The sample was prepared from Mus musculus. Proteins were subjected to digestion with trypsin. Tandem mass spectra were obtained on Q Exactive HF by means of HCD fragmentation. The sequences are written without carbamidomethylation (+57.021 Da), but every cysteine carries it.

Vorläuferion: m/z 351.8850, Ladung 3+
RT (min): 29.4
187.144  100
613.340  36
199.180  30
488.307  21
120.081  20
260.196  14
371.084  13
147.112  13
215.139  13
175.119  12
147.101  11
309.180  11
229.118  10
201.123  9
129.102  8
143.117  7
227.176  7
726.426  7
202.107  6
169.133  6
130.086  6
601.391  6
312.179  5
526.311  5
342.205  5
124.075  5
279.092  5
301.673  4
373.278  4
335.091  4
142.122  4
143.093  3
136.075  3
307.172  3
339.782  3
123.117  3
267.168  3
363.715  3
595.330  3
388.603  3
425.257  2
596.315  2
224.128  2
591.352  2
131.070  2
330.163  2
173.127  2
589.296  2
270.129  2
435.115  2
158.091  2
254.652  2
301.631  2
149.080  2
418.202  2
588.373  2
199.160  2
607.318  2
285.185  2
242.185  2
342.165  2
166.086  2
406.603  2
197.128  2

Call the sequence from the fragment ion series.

The precursor appears at m/z 351.8850 with charge 3+; its neutral mass is 1052.633 Da.

The y ladder begins at 19.018 (water plus a proton) and is read from the C-terminus:
y1 175.119: +156.101 = R
y2 312.179: +137.060 = H
y3 425.257: +113.078 = L/I
y4 526.311: +101.054 = T
y5 613.340: +87.029 = S
y6 726.426: +113.086 = L/I
Delta mass, final y ion to intact peptide (MH+): 327.21 = an open gap

The steps fix [327.21]LSTLHR, where a mass stands for residues that they leave open. Any L could be I.

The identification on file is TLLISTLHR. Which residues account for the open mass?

327.21: TLL, 327.216 by calculation
The peptide's calculated mass is 1052.634 Da.

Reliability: 99%
Peak identities: 187.144 (a2); 613.340 (y5); 199.180 (LL-CO internal); 215.139 (b2); 175.119 (y1); 201.123 (IS internal); 227.176 (LL internal); 726.426 (y6); 312.179 (y2); 526.311 (y4); 307.172 (y5++); 363.715 (y6++); 595.330 (y5-H2O); 425.257 (y3); 596.315 (y5-NH3); 173.127 (IS-CO internal); 158.091 (y1-NH3); 254.652 (y4-H2O++); 197.128 (b2-H2O)